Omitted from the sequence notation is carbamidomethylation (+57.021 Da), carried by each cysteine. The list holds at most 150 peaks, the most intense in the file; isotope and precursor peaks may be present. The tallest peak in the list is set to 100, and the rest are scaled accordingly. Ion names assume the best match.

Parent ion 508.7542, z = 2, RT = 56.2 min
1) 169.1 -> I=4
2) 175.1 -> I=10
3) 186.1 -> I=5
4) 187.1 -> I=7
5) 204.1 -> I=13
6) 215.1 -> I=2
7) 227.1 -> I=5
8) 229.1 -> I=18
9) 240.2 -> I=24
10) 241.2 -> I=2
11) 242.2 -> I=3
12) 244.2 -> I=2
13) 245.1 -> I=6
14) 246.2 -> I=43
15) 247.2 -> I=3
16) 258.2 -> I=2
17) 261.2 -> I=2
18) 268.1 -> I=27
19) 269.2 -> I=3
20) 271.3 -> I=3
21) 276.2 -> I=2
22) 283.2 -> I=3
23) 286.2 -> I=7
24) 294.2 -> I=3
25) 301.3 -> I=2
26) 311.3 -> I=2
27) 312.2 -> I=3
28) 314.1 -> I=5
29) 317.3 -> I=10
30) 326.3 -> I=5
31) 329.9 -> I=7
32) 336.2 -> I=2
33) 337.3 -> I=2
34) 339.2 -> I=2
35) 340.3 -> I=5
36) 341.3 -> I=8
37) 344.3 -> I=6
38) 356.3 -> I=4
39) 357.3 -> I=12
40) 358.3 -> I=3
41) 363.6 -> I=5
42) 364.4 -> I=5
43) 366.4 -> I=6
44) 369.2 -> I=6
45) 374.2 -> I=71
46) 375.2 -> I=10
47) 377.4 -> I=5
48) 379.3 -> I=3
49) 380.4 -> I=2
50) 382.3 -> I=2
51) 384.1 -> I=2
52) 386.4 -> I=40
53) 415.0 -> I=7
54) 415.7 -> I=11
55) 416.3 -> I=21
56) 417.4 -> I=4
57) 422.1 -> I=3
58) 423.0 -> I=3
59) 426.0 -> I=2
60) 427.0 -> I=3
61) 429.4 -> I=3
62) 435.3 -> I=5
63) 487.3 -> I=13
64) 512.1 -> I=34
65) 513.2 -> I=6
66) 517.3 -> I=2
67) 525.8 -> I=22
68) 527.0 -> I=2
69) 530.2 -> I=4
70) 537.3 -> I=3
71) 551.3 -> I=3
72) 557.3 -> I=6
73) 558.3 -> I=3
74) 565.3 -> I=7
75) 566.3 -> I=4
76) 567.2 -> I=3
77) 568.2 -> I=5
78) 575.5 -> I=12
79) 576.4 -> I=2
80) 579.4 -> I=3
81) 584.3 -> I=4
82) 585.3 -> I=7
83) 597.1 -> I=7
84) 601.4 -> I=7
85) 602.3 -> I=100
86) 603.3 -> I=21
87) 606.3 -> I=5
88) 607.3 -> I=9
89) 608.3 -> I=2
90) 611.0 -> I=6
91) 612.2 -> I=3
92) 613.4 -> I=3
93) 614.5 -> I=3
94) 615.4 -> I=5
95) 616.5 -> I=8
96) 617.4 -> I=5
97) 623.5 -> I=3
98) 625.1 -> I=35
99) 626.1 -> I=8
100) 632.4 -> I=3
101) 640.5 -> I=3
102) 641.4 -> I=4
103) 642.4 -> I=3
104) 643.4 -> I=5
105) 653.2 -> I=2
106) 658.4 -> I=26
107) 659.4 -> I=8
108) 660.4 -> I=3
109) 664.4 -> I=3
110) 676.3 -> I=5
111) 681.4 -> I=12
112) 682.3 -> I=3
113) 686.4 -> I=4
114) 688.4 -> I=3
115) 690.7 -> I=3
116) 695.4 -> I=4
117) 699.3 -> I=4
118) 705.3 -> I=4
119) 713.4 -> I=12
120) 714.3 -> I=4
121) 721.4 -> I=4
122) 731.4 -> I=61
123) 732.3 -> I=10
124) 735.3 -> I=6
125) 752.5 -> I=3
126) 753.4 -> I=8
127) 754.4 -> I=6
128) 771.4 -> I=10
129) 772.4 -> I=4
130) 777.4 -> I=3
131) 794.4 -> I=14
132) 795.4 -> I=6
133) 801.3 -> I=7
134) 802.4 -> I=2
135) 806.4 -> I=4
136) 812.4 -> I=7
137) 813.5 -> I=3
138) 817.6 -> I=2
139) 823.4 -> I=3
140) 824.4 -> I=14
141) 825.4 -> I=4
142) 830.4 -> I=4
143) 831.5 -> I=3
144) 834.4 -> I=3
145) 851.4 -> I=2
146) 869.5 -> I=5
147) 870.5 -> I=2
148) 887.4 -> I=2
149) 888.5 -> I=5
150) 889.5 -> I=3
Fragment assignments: y1 +R at 175.1; y2 +A at 246.2; y3 +Q at 374.2; y4 +L at 487.3; y5 +D at 602.3; y6 +E at 731.4; y7 +V at 830.4; y7²⁺ at 415.7; y8 +G at 887.4; b2 +EG at 187.1; b3 +V at 286.2; b5 +ED at 530.2; b7 +LQ at 771.4; y2-NH3 at 229.1; y5-H2O at 584.3; y6-H2O at 713.4; y7-H2O at 812.4; y8-H2O at 869.5; b2-H2O at 169.1; b3-H2O at 268.1; b5-H2O at 512.1; b7-H2O at 753.4; b8-H2O at 824.4; y6-H2O²⁺ or y3-NH3 at 357.3; y3 isotope at 375.2; b5-H2O isotope at 513.2; y5 isotope at 603.3; y6 isotope at 732.3; b7 isotope at 772.4; y7-H2O isotope at 813.5
Candidates, best first: {"EGVEDLQAR": 0.99}
Elemental formula: C41H69N13O17
Calculated mass: 1015.4934 Da
Error: +0.4 ppm
Share of listed intensity explained: 45%
Bond coverage: 8 of 8
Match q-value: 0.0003
Protein match: Pyrroline-5-carboxylate reductase (proC, Q6MQK1)
Location: 224-232
Taxon: Bdellovibrio bacteriovorus
Neutral mass: 1015.494 Da

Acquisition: The sample: organism: Bdellovibrio bacteriovorus; material: cells; extract: sucrose gradient top fraction (soluble cytosolic proteins); method: LTQ Orbitrap Velos, CID, 120 min stepped gradient. The protein sample was treated with trypsin for digestion. The fragmentation method was CID. Expect fragment mass errors of up to 0.5 m/z.